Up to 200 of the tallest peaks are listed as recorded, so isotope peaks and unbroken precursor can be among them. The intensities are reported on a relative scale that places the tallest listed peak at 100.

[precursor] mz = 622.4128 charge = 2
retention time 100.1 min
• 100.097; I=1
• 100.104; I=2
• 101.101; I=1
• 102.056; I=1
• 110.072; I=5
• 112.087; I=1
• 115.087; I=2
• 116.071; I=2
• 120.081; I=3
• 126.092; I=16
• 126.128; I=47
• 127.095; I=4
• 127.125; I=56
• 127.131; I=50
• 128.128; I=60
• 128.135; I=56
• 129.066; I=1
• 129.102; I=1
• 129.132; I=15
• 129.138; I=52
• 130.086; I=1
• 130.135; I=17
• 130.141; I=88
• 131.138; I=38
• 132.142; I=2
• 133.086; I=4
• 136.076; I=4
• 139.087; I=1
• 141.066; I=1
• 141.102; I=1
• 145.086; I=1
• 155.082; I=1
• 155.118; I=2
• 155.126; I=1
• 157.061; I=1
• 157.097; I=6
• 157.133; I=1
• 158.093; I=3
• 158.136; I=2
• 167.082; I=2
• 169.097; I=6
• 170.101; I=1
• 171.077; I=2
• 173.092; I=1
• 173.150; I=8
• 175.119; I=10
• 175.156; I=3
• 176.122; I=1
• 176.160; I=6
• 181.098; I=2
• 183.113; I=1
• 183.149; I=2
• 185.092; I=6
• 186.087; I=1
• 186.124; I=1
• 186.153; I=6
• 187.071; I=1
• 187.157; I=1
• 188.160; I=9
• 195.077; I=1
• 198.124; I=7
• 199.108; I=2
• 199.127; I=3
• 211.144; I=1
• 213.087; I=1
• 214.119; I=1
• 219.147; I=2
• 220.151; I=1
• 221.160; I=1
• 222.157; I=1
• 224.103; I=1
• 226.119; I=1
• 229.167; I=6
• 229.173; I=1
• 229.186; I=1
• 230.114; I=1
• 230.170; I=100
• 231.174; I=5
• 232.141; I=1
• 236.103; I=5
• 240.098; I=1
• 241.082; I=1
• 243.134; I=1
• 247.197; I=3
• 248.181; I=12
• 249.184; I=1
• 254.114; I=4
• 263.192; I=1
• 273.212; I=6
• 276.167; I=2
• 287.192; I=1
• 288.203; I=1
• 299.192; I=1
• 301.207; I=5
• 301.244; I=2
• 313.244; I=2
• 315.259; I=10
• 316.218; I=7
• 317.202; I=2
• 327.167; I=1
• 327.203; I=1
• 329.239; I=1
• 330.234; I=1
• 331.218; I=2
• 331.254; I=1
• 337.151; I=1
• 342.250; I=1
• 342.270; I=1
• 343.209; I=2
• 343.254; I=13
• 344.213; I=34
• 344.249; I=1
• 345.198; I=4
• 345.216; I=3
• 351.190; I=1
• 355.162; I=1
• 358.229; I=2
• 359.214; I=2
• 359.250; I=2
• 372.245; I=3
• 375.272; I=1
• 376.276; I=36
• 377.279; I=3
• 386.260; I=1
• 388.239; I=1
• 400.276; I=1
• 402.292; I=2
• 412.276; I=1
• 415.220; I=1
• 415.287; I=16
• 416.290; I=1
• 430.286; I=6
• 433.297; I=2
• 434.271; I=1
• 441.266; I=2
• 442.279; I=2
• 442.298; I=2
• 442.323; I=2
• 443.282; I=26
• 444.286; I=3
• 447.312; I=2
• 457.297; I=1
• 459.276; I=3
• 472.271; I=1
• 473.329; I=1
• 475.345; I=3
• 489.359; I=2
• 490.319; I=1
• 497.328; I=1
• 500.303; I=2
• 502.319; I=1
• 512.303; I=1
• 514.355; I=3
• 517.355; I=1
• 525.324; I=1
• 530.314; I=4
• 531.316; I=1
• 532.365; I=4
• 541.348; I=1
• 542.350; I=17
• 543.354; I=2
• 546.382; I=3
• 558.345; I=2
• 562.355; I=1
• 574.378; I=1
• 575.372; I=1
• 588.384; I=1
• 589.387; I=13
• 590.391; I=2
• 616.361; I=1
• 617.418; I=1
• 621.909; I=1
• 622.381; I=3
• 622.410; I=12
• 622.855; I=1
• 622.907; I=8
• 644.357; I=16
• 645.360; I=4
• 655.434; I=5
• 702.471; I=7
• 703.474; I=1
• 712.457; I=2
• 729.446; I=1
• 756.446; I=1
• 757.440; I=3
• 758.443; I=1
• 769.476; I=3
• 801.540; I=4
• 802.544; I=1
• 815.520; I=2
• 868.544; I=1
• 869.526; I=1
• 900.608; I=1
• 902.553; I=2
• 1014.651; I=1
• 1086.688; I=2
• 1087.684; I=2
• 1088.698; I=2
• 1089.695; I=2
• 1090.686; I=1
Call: [+229.1629]-NVVLGGVK[+229.1629] [99%]
Mods: a TMT 6/10/11-plex tag on the N-terminus and a TMT 6/10/11-plex tag on K8 | Calculated mass: 1242.8066 Da | Error: +3.6 ppm | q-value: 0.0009 | Precursor neutral mass: 1242.811 Da | Stretches of unproven order: none
Matched peaks:
m/z 126.128: tag reporter
m/z 127.125: tag reporter
m/z 127.131: tag reporter
m/z 128.128: tag reporter
m/z 128.135: tag reporter
m/z 129.132: tag reporter
m/z 129.138: tag reporter
m/z 130.135: tag reporter
m/z 130.141: tag reporter
m/z 131.138: tag reporter
m/z 132.142: tag reporter M+1
m/z 214.119: int(GGV)
m/z 230.170: intact tag
m/z 231.174: intact tag M+1
m/z 316.218: a1
m/z 327.203: int(VLGG)
m/z 344.213: b1
m/z 345.216: b1 M+1
m/z 359.250: y1-NH3
m/z 376.276: y1
m/z 377.279: y1 M+1
m/z 415.287: a2
m/z 416.290: a2 M+1
m/z 442.298: y7-NH3 2+
m/z 443.282: b2
m/z 444.286: b2 M+1
m/z 475.345: y2
m/z 514.355: a3
m/z 525.324: b3-NH3
m/z 532.365: y3
m/z 542.350: b3
m/z 543.354: b3 M+1
m/z 589.387: y4
m/z 590.391: y4 M+1
m/z 622.410: prec 2+
m/z 622.907: prec 2+ M+1
m/z 655.434: b4
m/z 702.471: y5
m/z 703.474: y5 M+1
m/z 712.457: b5
m/z 769.476: b6
m/z 801.540: y6
m/z 802.544: y6 M+1
m/z 868.544: b7
m/z 900.608: y7

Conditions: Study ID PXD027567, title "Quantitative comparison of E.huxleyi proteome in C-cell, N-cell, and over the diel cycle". The sample was prepared from Emiliania huxleyi. The proteins were cleaved with trypsin. Note that the data were acquired on Q Exactive HF with HCD fragmentation.